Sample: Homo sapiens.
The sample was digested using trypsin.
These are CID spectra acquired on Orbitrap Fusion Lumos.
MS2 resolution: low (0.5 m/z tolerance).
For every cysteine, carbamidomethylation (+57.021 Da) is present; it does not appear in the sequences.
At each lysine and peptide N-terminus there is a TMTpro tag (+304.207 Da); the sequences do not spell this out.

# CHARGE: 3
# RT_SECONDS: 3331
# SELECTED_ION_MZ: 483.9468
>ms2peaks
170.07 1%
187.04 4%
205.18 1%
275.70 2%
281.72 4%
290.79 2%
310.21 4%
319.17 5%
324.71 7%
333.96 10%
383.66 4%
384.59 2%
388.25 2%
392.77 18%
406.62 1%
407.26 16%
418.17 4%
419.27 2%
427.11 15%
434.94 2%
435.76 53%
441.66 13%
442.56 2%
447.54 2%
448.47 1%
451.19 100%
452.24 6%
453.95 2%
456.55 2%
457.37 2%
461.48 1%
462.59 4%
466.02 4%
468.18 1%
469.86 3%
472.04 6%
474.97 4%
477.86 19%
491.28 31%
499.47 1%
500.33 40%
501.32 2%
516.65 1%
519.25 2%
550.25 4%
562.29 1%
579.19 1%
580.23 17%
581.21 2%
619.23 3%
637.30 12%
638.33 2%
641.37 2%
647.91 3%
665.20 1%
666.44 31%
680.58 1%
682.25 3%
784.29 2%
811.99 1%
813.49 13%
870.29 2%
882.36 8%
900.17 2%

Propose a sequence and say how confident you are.
LTM(+15.99)FGEK (high)

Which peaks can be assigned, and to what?
319.17 = y3++; 383.66 = y4-H2O++; 392.77 = y4++; 407.26 = b4++; 418.17 = b1; 427.11 = b5-H2O++ or b5-NH3++; 435.76 = b5++; 451.19 = y1; 452.24 = y1 iso1; 477.86 = p-H2O+++; 491.28 = a2; 500.33 = b6++; 580.23 = y2; 581.21 = y2 iso1; 619.23 = y3-H2O; 637.30 = y3; 666.44 = b3; 813.49 = b4; 870.29 = b5

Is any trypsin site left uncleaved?
Count: 0.

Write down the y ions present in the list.
y1, y2, y3 and y4.

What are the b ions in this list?
b1, b3, b4, b5 and b6.

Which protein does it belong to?
Myosin regulatory light polypeptide 9 (MYL9, P24844), residues 87 to 93; the same sequence is also encoded elsewhere (other genes: 5).